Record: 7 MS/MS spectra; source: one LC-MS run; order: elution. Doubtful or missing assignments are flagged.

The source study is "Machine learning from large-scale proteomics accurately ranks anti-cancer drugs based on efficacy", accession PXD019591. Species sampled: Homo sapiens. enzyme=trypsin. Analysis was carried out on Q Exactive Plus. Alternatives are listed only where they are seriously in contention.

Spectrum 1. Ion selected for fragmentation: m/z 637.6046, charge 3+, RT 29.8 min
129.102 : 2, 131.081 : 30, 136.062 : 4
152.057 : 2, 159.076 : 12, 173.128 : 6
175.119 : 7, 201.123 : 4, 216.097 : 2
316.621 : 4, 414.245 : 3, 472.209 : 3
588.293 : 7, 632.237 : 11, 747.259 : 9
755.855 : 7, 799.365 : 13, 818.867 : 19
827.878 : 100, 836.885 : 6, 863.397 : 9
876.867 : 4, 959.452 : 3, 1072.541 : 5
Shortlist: {"SAGSLRPS(+79.97)QSLDC(+57.02)C(+57.02)HR": "45%", "SAGSLRPSQS(+79.97)LDC(+57.02)C(+57.02)HR": "45%", "SAGS(+79.97)LRPSQSLDC(+57.02)C(+57.02)HR": "5%"}
Same sequence; the site is what is uncertain.
Measured neutral mass: 1909.792 Da
Annotation for the first candidate:
129.102 : 2 [?], 131.081 : 30 [a2], 136.062 : 4 [?]
152.057 : 2 [?], 159.076 : 12 [b2], 173.128 : 6 [int. SL-CO]
175.119 : 7 [y1], 201.123 : 4 [int. SL], 216.097 : 2 [b3]
316.621 : 4 [y4(2+)], 414.245 : 3 [int. GSLR], 472.209 : 3 [y3]
588.293 : 7 [?], 632.237 : 11 [y4], 747.259 : 9 [y5]
755.855 : 7 [y12-H3PO4(2+)], 799.365 : 13 [y13-H3PO4(2+)], 818.867 : 19 [?]
827.878 : 100 [y14-H3PO4(2+)], 836.885 : 6 [?], 863.397 : 9 [y15-H3PO4(2+)]
876.867 : 4 [y14(2+)], 959.452 : 3 [?], 1072.541 : 5 [?]

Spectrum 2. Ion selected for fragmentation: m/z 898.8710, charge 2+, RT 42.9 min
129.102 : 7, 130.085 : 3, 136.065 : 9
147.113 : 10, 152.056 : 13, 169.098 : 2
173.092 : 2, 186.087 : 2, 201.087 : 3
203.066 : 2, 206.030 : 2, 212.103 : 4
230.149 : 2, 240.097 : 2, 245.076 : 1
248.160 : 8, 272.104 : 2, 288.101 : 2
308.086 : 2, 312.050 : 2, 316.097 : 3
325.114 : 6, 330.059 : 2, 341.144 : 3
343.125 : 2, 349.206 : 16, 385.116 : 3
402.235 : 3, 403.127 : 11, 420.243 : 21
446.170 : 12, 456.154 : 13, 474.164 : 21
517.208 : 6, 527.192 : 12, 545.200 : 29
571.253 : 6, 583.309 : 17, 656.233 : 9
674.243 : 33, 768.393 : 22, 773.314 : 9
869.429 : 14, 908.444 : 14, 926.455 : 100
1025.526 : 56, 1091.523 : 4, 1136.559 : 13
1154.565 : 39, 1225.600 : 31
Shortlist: {"DSMS(+79.97)AAEVGTGQYATTK": "95%"}
Bond coverage: 12 of 16 | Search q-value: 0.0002 | Measured neutral mass: 1795.727 Da | Order not shown by the fragments: D1-S2, M3-A5, G11-Q12
Annotation:
129.102 : 7 [y1-H2O], 130.085 : 3 [y1-NH3], 136.065 : 9 [?]
147.113 : 10 [y1], 152.056 : 13 [?], 169.098 : 2 [?]
173.092 : 2 [int. AT], 186.087 : 2 [int. GQ], 201.087 : 3 [int. AE]
203.066 : 2 [b2], 206.030 : 2 [?], 212.103 : 4 [?]
230.149 : 2 [y2-H2O], 240.097 : 2 [?], 245.076 : 1 [?]
248.160 : 8 [y2], 272.104 : 2 [?], 288.101 : 2 [?]
308.086 : 2 [?], 312.050 : 2 [?], 316.097 : 3 [b3-H2O]
325.114 : 6 [?], 330.059 : 2 [?], 341.144 : 3 [?]
343.125 : 2 [?], 349.206 : 16 [y3], 385.116 : 3 [?]
402.235 : 3 [y4-H2O], 403.127 : 11 [b4-H3PO4], 420.243 : 21 [y4]
446.170 : 12 [?], 456.154 : 13 [?], 474.164 : 21 [b5-H3PO4]
517.208 : 6 [?], 527.192 : 12 [?], 545.200 : 29 [b6-H3PO4]
571.253 : 6 [?], 583.309 : 17 [y5], 656.233 : 9 [?]
674.243 : 33 [b7-H3PO4], 768.393 : 22 [y7], 773.314 : 9 [b8-H3PO4]
869.429 : 14 [y8], 908.444 : 14 [y9-H2O], 926.455 : 100 [y9]
1025.526 : 56 [y10], 1091.523 : 4 [?], 1136.559 : 13 [y11-H2O]
1154.565 : 39 [y11], 1225.600 : 31 [y12]

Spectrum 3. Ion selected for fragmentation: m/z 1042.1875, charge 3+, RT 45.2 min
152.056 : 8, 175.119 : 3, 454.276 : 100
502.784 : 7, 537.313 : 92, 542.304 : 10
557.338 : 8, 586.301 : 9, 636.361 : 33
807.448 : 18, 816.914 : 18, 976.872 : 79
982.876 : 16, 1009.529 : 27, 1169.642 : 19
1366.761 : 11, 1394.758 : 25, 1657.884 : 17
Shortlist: {"AATAARPPAPPPAPQPPS(+79.97)PTPS(+79.97)PPRPTLAR": "80%", "AATAARPPAPPPAPQPPSPT(+79.97)PS(+79.97)PPRPTLAR": "5%"}
Same sequence; the site is what is uncertain.
Measured neutral mass: 3123.541 Da
Annotation for the first candidate:
152.056 : 8 [?], 175.119 : 3 [y1], 454.276 : 100 [y8(2+)]
502.784 : 7 [?], 537.313 : 92 [y10-H3PO4(2+)], 542.304 : 10 [b6]
557.338 : 8 [y5], 586.301 : 9 [y10(2+)], 636.361 : 33 [y12-H3PO4(2+)]
807.448 : 18 [b9], 816.914 : 18 [y15-H3PO4(2+)], 976.872 : 79 [?]
982.876 : 16 [?], 1009.529 : 27 [precursor-H3PO4(3+)], 1169.642 : 19 [b13]
1366.761 : 11 [a15], 1394.758 : 25 [b15], 1657.884 : 17 [b18-H3PO4]

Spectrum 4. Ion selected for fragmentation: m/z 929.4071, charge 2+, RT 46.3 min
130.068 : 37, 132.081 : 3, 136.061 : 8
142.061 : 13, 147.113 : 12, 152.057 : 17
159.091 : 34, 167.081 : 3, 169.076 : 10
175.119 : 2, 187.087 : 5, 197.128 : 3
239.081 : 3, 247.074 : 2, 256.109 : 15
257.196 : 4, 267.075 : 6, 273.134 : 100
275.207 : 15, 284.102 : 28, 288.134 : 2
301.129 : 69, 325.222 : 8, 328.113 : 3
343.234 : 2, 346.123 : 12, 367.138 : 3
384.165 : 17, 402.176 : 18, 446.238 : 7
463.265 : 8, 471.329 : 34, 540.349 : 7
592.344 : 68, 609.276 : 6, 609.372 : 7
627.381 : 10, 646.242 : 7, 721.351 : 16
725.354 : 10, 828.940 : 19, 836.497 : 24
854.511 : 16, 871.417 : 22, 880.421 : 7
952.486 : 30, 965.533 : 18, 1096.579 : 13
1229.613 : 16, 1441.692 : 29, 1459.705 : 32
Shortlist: {"NWTEDMEGGISS(+79.97)PVKK": "95%"}
Bond coverage: 8 of 15 | Measured neutral mass: 1856.800 Da | Order not shown by the fragments: N1-W2, E4-D5, M6-E7, G8-I10, S11-S12, P13-V14
Annotation:
130.068 : 37 [?], 132.081 : 3 [?], 136.061 : 8 [?]
142.061 : 13 [?], 147.113 : 12 [y1], 152.057 : 17 [?]
159.091 : 34 [immonium W], 167.081 : 3 [?], 169.076 : 10 [?]
175.119 : 2 [?], 187.087 : 5 [?], 197.128 : 3 [int. PV]
239.081 : 3 [?], 247.074 : 2 [int. DM], 256.109 : 15 [?]
257.196 : 4 [y2-H2O], 267.075 : 6 [?], 273.134 : 100 [a2]
275.207 : 15 [y2], 284.102 : 28 [b2-NH3], 288.134 : 2 [int. WT]
301.129 : 69 [b2], 325.222 : 8 [int. PVK], 328.113 : 3 [int. TED-H2O]
343.234 : 2 [?], 346.123 : 12 [int. TED], 367.138 : 3 [?]
384.165 : 17 [b3-H2O], 402.176 : 18 [b3], 446.238 : 7 [?]
463.265 : 8 [?], 471.329 : 34 [y4], 540.349 : 7 [y5-H3PO4]
592.344 : 68 [?], 609.276 : 6 [?], 609.372 : 7 [?]
627.381 : 10 [y6-H3PO4], 646.242 : 7 [b5], 721.351 : 16 [?]
725.354 : 10 [y6], 828.940 : 19 [?], 836.497 : 24 [?]
854.511 : 16 [y9-H3PO4], 871.417 : 22 [?], 880.421 : 7 [precursor-H3PO4(2+)]
952.486 : 30 [y9], 965.533 : 18 [?], 1096.579 : 13 [?]
1229.613 : 16 [y12-H3PO4], 1441.692 : 29 [?], 1459.705 : 32 [y14-H3PO4]

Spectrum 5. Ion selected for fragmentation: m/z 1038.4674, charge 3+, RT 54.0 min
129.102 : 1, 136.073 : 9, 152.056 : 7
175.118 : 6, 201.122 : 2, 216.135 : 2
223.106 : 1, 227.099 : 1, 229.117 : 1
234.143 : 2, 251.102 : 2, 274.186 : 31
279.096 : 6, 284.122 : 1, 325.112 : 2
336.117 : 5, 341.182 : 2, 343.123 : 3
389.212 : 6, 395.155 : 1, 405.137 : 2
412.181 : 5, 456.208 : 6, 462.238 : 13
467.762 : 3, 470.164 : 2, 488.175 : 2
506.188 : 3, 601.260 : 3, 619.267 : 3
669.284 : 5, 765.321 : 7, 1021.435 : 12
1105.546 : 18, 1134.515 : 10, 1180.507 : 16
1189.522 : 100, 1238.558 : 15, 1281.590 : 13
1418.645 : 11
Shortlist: {"YDGSTIVPGEQGAEYQHFIQQC(+57.02)TDDVR": "90%"}
Bond coverage: 11 of 26 | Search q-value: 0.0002 | Measured neutral mass: 3112.380 Da | Order not shown by the fragments: Y1-D2, S4-V7, P8-Q16, C22-D24
Annotation:
129.102 : 1 [?], 136.073 : 9 [immonium Y], 152.056 : 7 [?]
175.118 : 6 [y1], 201.122 : 2 [?], 216.135 : 2 [?]
223.106 : 1 [?], 227.099 : 1 [?], 229.117 : 1 [?]
234.143 : 2 [?], 251.102 : 2 [a2], 274.186 : 31 [y2]
279.096 : 6 [b2], 284.122 : 1 [int. PGE], 325.112 : 2 [?]
336.117 : 5 [b3], 341.182 : 2 [?], 343.123 : 3 [?]
389.212 : 6 [y3], 395.155 : 1 [?], 405.137 : 2 [b4-H2O]
412.181 : 5 [int. PGEQ], 456.208 : 6 [?], 462.238 : 13 [?]
467.762 : 3 [?], 470.164 : 2 [?], 488.175 : 2 [?]
506.188 : 3 [b5-H2O], 601.260 : 3 [?], 619.267 : 3 [b6-H2O]
669.284 : 5 [?], 765.321 : 7 [y6], 1021.435 : 12 [y8]
1105.546 : 18 [?], 1134.515 : 10 [y9], 1180.507 : 16 [y20-H2O(2+)]
1189.522 : 100 [y20(2+)], 1238.558 : 15 [?], 1281.590 : 13 [y10]
1418.645 : 11 [y11]

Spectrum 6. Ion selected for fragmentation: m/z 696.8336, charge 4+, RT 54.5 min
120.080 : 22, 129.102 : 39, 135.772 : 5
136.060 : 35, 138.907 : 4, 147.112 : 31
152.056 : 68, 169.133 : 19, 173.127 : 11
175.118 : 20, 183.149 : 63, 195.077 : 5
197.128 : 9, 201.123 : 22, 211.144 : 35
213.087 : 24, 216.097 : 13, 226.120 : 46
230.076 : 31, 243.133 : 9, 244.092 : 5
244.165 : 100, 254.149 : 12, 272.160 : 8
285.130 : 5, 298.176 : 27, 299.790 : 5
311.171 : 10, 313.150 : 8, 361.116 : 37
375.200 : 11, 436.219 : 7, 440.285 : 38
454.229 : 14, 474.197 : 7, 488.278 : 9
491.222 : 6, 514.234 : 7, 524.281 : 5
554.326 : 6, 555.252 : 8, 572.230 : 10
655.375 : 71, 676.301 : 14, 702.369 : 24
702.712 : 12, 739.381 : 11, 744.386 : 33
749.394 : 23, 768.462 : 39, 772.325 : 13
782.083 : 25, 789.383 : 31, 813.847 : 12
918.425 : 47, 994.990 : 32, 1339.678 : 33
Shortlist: {"GSVPLSSS(+79.97)PPATHFPDETEITNPVPK": "45%", "GS(+79.97)VPLSSSPPATHFPDETEITNPVPK": "15%", "GSVPLS(+79.97)SSPPATHFPDETEITNPVPK": "10%", "GSVPLSS(+79.97)SPPATHFPDETEITNPVPK": "10%"}
Same sequence; the site is what is uncertain.
Measured neutral mass: 2783.305 Da
Annotation for the first candidate:
120.080 : 22 [immonium F], 129.102 : 39 [y1-H2O], 135.772 : 5 [?]
136.060 : 35 [?], 138.907 : 4 [?], 147.112 : 31 [y1]
152.056 : 68 [?], 169.133 : 19 [?], 173.127 : 11 [?]
175.118 : 20 [?], 183.149 : 63 [?], 195.077 : 5 [?]
197.128 : 9 [?], 201.123 : 22 [?], 211.144 : 35 [?]
213.087 : 24 [?], 216.097 : 13 [?], 226.120 : 46 [b3-H2O]
230.076 : 31 [?], 243.133 : 9 [?], 244.092 : 5 [?]
244.165 : 100 [y2], 254.149 : 12 [?], 272.160 : 8 [?]
285.130 : 5 [?], 298.176 : 27 [int. PLS], 299.790 : 5 [?]
311.171 : 10 [int. NPV], 313.150 : 8 [int. TNP], 361.116 : 37 [?]
375.200 : 11 [?], 436.219 : 7 [?], 440.285 : 38 [y4]
454.229 : 14 [?], 474.197 : 7 [?], 488.278 : 9 [?]
491.222 : 6 [?], 514.234 : 7 [?], 524.281 : 5 [?]
554.326 : 6 [y5], 555.252 : 8 [?], 572.230 : 10 [?]
655.375 : 71 [y6], 676.301 : 14 [?], 702.369 : 24 [?]
702.712 : 12 [?], 739.381 : 11 [?], 744.386 : 33 [?]
749.394 : 23 [?], 768.462 : 39 [y7], 772.325 : 13 [?]
782.083 : 25 [?], 789.383 : 31 [?], 813.847 : 12 [?]
918.425 : 47 [?], 994.990 : 32 [?], 1339.678 : 33 [y12]

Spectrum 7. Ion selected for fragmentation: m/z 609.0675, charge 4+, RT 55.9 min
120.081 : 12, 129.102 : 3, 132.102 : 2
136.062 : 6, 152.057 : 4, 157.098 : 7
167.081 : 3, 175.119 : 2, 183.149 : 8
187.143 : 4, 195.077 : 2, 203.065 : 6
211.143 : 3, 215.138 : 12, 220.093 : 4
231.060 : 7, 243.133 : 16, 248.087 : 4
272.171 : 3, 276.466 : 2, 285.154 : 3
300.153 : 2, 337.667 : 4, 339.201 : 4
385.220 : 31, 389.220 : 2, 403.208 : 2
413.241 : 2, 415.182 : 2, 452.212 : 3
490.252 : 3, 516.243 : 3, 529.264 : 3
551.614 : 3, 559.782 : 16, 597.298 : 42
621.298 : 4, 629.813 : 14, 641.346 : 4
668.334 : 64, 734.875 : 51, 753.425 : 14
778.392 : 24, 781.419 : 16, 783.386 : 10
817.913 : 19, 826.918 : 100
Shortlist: {"RLDPDAIPSPIQVIEDDRNNR": "99%"}
Bond coverage: 11 of 20 | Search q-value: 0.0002 | Measured neutral mass: 2432.241 Da | Order not shown by the fragments: R1-D3, P4-D5, P10-I11, Q12-V13, I14-D16, D17-R18
Annotation:
120.081 : 12 [?], 129.102 : 3 [?], 132.102 : 2 [?]
136.062 : 6 [?], 152.057 : 4 [?], 157.098 : 7 [?]
167.081 : 3 [?], 175.119 : 2 [y1], 183.149 : 8 [int. IP-CO]
187.143 : 4 [?], 195.077 : 2 [?], 203.065 : 6 [int. DD-CO]
211.143 : 3 [int. IP], 215.138 : 12 [int. IE-CO], 220.093 : 4 [?]
231.060 : 7 [int. DD], 243.133 : 16 [int. IE], 248.087 : 4 [?]
272.171 : 3 [?], 276.466 : 2 [?], 285.154 : 3 [?]
300.153 : 2 [int. DAI], 337.667 : 4 [y5(2+)], 339.201 : 4 [int. PIQ]
385.220 : 31 [b3], 389.220 : 2 [?], 403.208 : 2 [y3]
413.241 : 2 [?], 415.182 : 2 [?], 452.212 : 3 [?]
490.252 : 3 [y12(3+)], 516.243 : 3 [y8(2+)], 529.264 : 3 [?]
551.614 : 3 [y14(3+)], 559.782 : 16 [?], 597.298 : 42 [b5]
621.298 : 4 [y10-NH3(2+)], 629.813 : 14 [y10(2+)], 641.346 : 4 [?]
668.334 : 64 [b6], 734.875 : 51 [y12(2+)], 753.425 : 14 [a7]
778.392 : 24 [y13(2+)], 781.419 : 16 [b7], 783.386 : 10 [?]
817.913 : 19 [y14-H2O(2+)], 826.918 : 100 [y14(2+)]